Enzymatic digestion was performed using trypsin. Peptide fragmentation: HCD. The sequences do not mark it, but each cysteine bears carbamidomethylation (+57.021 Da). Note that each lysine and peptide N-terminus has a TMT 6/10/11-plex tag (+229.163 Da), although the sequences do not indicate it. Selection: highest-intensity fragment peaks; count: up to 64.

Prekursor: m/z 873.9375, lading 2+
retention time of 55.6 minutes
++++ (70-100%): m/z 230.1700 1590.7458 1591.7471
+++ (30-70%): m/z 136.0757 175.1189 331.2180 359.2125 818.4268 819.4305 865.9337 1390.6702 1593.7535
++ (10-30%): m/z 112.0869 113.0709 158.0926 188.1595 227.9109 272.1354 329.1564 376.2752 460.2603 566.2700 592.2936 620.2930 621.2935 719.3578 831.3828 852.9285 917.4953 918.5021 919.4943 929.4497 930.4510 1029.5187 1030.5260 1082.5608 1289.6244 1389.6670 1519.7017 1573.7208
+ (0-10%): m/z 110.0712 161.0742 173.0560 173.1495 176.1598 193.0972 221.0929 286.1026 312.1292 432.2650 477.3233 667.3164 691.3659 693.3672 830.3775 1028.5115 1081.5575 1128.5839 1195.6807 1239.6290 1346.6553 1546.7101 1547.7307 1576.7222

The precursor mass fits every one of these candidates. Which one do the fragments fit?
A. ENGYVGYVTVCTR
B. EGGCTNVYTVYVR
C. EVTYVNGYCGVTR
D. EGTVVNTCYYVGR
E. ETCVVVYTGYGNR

Candidate E: ETCVVVYTGYGNR.

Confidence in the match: 99%
Ion assignments: 112.0869 Imm-R-NH3 | 136.0757 Imm-Y | 158.0926 y1-NH3 | 175.1189 y1 | 230.1700 whole tag | 272.1354 y2-NH3 | 329.1564 y3-NH3 | 331.2180 a1 | 359.2125 b1 | 432.2650 a2 | 460.2603 b2 | 566.2700 y5 | 592.2936 a3 | 620.2930 b3 | 667.3164 y6 | 691.3659 a4 | 719.3578 b4 | 818.4268 b5 | 830.3775 y7 | 917.4953 b6 | 929.4497 y8 | 1028.5115 y9